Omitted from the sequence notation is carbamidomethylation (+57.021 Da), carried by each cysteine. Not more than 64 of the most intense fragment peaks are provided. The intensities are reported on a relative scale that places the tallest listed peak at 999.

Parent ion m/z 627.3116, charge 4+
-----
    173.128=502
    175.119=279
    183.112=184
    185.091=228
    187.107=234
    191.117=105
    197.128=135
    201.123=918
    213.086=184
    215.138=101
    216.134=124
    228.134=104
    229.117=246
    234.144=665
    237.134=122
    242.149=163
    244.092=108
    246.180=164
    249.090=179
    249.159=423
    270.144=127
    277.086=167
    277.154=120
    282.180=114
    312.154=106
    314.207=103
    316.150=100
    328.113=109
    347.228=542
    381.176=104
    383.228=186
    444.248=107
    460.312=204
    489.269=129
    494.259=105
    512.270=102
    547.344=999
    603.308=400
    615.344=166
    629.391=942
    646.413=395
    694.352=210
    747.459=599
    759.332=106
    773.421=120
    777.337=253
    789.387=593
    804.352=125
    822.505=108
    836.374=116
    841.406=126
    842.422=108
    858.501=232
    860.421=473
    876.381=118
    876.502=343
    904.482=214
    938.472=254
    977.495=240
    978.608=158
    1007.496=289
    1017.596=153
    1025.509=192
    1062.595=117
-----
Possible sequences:
1. M[+15.9949]EDTLEHTDKEVSVETVSILSK [0.90]
Modifications: oxidation on M1
Formula: C105H176N26O42S
Mass error: +0.7 ppm
Intensity explained: 37%
Cleavages seen: 9 of 21
Source protein: A-kinase anchor protein 12 (AKAP12, Q02952)
Protein positions: 1239-1260
Fragment annotation: 234.144 (y_2); 347.228 (y_3); 460.312 (y_4); 547.344 (y_5); 646.413 (y_6); 747.459 (y_7); 876.502 (y_8); 1062.595 (y_10); 277.086 (b_2); 216.134 (y_2-18); 629.391 (y_6-17); 213.086 (b_2-64); 328.113 (b_3-64); 249.090 (a_2); 314.207 (internal SIL); 316.150 (internal EVS)

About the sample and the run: Organism: Homo sapiens. Experimental condition: run type: fraction series; strain: 143B osteosarcoma-derived cybrid; genotype: lacking mitochondrial MT-CO2 (Cox2); extract: blue-native gel slice, in-gel tryptic digest; fraction: 32. Digestion: trypsin. Instrument and fragmentation method: Q Exactive, HCD.